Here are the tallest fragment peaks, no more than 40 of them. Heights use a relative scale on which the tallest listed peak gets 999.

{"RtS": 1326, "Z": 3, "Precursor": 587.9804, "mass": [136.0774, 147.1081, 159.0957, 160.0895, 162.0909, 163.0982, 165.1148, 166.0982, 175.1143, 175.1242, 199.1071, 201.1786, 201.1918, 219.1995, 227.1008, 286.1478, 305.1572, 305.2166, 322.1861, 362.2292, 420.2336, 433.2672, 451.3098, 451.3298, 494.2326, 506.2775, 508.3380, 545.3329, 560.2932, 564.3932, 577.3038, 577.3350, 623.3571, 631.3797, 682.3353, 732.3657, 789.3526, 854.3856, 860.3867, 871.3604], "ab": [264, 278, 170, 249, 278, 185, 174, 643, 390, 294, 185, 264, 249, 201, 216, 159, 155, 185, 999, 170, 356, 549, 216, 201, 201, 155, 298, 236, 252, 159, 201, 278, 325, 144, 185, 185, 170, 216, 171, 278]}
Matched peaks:
789.3526 → y(7)
860.3867 → y(8)
577.3350 → b(3)
286.1478 → y(2)-18
560.2932 → b(3)-17
Top candidate: (itraq8)-NTGVILANDANAER (60%)
Neutral mass: 1760.919 Da

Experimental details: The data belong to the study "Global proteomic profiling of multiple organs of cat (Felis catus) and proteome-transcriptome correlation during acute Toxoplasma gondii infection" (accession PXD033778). Material from Felis catus was analysed. Conditions of this sample: time: 7 days post-infection. The protease here was trypsin. Tandem mass spectra were obtained on TripleTOF 5600.